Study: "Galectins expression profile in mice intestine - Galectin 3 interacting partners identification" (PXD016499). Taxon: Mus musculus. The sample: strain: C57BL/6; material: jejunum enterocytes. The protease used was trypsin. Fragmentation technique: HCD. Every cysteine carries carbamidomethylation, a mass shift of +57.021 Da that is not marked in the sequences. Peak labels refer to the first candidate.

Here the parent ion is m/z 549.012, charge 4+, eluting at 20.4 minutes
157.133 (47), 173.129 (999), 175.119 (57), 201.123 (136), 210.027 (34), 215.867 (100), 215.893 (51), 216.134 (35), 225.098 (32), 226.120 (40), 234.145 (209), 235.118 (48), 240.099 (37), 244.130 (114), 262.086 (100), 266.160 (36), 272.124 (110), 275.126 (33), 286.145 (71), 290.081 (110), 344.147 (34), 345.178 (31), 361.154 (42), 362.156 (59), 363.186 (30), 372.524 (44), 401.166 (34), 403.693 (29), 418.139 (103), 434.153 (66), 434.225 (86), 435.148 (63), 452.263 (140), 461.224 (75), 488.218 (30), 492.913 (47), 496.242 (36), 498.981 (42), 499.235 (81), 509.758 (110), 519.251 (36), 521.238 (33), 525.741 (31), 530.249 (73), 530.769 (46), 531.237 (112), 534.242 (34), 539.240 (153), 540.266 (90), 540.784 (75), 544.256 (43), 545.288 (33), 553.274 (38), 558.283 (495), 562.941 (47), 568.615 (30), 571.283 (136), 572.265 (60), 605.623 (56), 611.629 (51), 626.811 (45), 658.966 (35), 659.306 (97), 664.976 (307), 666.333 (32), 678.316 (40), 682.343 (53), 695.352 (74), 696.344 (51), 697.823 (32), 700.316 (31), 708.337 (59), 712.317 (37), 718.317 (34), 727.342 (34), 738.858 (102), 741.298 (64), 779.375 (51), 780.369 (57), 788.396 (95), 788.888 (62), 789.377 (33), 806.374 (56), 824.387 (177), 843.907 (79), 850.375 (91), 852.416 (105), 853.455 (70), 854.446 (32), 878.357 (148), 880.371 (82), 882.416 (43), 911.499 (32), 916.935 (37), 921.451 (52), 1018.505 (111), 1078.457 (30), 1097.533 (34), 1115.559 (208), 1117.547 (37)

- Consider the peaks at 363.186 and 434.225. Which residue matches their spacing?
  The difference is 71.039, which corresponds to alanine (A), residue mass 71.037.

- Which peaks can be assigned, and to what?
  173.13  a2
201.12  b2
216.13  y2-H2O
225.10  SH internal
234.15  y2
235.12  HP internal
262.09  CE-CO internal
275.13  HH internal
286.15  y5++
290.08  CE internal
344.15  SHH-H2O internal
345.18  y3-H2O
361.15  b3
362.16  SHH internal
363.19  y3
372.52  y11+++
418.14  CEQ internal
434.23  y4
461.22  y9++
492.91  y14+++
498.98  y18++++
499.24  y18++++ iso1
509.76  y10++
553.27  y5-H2O
558.28  y11++
568.62  y16+++
571.28  y5
611.63  y17+++
626.81  y12++
664.98  y18+++
708.34  y6
738.86  y14++
779.38  y7
788.40  y15++
843.91  y16-NH3++
852.42  y16++
916.94  y17++
921.45  y9
1018.51  y10
1097.53  y11-H2O
1115.56  y11

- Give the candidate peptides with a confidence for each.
    SICEQVSHHPPAAAHHAESK - confident